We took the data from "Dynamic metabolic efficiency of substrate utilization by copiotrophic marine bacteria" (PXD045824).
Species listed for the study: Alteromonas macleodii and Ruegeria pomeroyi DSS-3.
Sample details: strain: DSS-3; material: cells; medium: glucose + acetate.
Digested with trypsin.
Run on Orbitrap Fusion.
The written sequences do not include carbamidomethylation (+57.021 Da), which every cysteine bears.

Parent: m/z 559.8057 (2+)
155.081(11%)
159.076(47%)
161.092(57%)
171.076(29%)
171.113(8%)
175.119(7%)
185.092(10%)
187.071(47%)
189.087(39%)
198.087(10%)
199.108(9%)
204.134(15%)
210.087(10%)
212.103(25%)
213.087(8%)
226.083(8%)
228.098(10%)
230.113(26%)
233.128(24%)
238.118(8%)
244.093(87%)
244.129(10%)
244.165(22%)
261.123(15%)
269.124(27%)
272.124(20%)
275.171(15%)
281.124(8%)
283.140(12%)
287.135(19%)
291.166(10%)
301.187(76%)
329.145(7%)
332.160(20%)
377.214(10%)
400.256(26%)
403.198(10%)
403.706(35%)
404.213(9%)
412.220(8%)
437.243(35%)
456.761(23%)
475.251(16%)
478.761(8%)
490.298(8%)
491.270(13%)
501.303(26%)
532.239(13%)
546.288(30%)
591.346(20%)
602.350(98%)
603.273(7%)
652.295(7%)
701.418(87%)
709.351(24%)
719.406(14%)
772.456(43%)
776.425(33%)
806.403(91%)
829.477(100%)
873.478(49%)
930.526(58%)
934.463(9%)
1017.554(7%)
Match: TSTGAVTTVGPK, 0.99
Formula: C47H83N13O18
Calculated monoisotopic mass: 1117.5979 Da
Explained intensity: 50%
Bonds covered: 10 of 11
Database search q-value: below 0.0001
Source protein: Penicillin-binding protein 1A (mrca, Q5LQA6)
Protein's organism: Ruegeria pomeroyi
Observed mass: 1117.597 Da
Annotation:
244.165 → y_2+
301.187 → y_3+
400.256 → y_4+
501.303 → y_5+
602.350 → y_6+
701.418 → y_7+
772.456 → y_8+
829.477 → y_9+
930.526 → y_10+
1017.554 → y_11+
189.087 → b_2+
456.761 → y_10-H2O++
171.076 → b_2-H2O+
272.124 → b_3-H2O+
329.145 → b_4-H2O+
161.092 → a_2+
155.081 → GP internal
159.076 → TG internal
171.113 → AV internal
212.103 → TGA-H2O internal
230.113 → TGA internal
Likely co-fragmented peptide: ADGAPYAAEAGK (2+, m/z 560.77): b_2+ 187.071, y_2+ 204.134, b_3+ 244.093, y_3+ 275.171, y_4+ 404.213, y_5+ 475.251, y_6+ 546.288, y_7+ 709.351, y_8+ 806.403, y_10+ 934.463